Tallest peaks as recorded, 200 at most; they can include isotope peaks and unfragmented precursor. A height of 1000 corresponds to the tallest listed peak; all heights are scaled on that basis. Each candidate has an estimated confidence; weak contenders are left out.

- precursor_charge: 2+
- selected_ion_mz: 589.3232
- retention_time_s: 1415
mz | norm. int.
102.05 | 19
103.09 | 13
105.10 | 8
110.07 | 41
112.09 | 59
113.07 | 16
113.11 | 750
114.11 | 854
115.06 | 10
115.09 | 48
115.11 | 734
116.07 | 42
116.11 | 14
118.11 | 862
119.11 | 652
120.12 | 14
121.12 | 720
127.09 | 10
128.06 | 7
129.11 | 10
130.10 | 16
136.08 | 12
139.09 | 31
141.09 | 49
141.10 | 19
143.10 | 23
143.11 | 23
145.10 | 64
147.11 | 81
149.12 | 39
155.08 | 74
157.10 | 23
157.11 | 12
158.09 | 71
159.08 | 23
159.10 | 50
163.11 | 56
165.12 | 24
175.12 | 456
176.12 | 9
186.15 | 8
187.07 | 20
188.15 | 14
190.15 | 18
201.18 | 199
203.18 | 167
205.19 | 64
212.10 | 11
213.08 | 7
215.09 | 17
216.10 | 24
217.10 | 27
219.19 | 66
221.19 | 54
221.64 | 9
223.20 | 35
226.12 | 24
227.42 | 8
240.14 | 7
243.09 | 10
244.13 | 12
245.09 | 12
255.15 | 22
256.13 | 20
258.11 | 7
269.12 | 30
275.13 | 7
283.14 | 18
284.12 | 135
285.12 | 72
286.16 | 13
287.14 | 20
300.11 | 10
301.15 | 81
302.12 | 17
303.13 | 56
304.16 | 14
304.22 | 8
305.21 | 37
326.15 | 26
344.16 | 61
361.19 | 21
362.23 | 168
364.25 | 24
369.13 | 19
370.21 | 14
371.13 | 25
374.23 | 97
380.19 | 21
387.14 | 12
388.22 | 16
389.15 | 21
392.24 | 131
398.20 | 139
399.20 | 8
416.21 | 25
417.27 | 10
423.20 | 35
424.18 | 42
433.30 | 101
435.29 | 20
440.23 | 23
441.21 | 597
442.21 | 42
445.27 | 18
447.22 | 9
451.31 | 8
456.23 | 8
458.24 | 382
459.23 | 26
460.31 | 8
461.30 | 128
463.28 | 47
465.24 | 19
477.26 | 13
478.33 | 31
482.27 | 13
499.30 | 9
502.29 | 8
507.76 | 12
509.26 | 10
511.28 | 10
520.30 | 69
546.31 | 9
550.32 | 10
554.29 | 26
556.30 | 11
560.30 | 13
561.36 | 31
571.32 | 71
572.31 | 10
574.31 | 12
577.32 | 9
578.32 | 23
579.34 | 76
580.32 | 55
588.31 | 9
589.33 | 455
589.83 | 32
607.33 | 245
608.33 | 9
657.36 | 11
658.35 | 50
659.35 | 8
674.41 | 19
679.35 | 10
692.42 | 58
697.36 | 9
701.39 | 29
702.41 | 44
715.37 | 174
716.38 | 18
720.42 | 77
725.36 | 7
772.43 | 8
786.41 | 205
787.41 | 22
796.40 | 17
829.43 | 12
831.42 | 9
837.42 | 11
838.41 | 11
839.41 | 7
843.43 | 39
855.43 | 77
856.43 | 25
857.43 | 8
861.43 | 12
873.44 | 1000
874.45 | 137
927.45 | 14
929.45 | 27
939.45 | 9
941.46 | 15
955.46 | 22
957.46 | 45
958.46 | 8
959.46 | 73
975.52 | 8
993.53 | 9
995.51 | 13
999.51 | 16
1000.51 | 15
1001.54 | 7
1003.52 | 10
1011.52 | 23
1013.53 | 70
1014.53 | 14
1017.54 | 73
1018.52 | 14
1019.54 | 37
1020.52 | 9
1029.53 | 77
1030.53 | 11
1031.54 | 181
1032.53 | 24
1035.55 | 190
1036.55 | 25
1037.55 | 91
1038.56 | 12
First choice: [+304.2054]-SAGSIPGER
Reliability: secure, 99%
Formula: C42[13C]7H84N15[15N]O17
Calculated mass: 1176.6406 Da
Precursor error: -7.4 ppm
Matched intensity: 60%
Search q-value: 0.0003
Neutral mass: 1176.632 Da
Peak annotations:
118.11  tag reporter
114.11  tag reporter
113.11  tag reporter
115.11  tag reporter
121.12  tag reporter
119.11  tag reporter
441.21  y4-NH3+
175.12  y1+
589.33  p++
458.24  y4+
607.33  b4+
786.41  y8+
715.37  y7+
284.12  internal-PGE
392.24  b1+
720.42  b5+
579.34  a4+
158.09  y1-NH3+
571.32  y5+
520.30  b3+
344.16  y3-NH3+
112.09  R-NH3 immonium
692.42  a5+
580.32  p-H2O++
658.35  y6+
463.28  b2+
702.41  b5-H2O+
442.21  y4-NH3+ M+1
589.83  p++ M+1
554.29  y5-NH3+
459.23  y4+ M+1
364.25  a1+
216.10  internal-AGS
440.23  y4-H2O+
787.41  y8+ M+1
361.19  y3+
435.29  a2+
287.14  y2-NH3+
102.05  E immonium
445.27  b2-H2O+
716.38  y7+ M+1
120.12  tag reporter
116.11  tag reporter
304.16  y2+
157.11  y1-H2O+
1003.52  b8+
129.11  R immonium
697.36  y7-H2O+
176.12  y1+ M+1
502.29  b3-H2O+

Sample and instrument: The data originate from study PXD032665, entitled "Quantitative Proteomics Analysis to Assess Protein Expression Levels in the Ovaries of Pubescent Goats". Source organism: Capra hircus. Cleaved with trypsin. Measurements were performed with Q Exactive HF as the instrument.